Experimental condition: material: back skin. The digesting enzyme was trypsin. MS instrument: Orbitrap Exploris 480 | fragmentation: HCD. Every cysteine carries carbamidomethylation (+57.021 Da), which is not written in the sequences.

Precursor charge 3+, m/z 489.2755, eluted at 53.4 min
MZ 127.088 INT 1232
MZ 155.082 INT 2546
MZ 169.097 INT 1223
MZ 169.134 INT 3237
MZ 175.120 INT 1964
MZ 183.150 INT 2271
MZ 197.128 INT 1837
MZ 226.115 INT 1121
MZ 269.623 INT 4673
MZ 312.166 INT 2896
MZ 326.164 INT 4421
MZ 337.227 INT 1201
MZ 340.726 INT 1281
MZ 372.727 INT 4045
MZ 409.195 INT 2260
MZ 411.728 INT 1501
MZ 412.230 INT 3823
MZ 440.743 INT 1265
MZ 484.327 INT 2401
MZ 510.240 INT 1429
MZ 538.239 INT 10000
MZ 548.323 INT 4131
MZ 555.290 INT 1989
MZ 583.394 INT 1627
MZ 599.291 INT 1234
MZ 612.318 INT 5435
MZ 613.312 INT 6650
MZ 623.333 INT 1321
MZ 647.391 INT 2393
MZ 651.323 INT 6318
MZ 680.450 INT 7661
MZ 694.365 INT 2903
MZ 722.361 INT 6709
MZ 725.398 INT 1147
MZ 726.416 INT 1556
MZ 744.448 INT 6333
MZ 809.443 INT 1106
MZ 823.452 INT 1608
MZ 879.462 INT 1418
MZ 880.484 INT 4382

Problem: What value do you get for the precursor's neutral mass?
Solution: 1464.805 Da, the result of (m/z minus 1.00728) times 3.

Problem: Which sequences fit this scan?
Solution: RHDELAPVM[+15.9949]LLR
Probability: 90%

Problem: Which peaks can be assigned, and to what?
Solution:
m/z 538.239: b4
m/z 680.450: y6-CH4SO
m/z 722.361: b6
m/z 744.448: y6
m/z 651.323: b5
m/z 269.623: b4(2+)
m/z 326.164: b5(2+)
m/z 548.323: y4
m/z 372.727: y6(2+)
m/z 169.134: PV-CO internal
m/z 694.365: a6
m/z 484.327: y4-CH4SO
m/z 647.391: y5
m/z 409.195: b3
m/z 175.120: y1
m/z 197.128: PV internal
m/z 583.394: y5-CH4SO
m/z 510.240: a4
m/z 340.726: y6-CH4SO(2+)
m/z 169.097: AP internal

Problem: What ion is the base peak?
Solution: The ion b4 accounts for m/z 538.239: the first 4 residues (RHDE), charge 1+.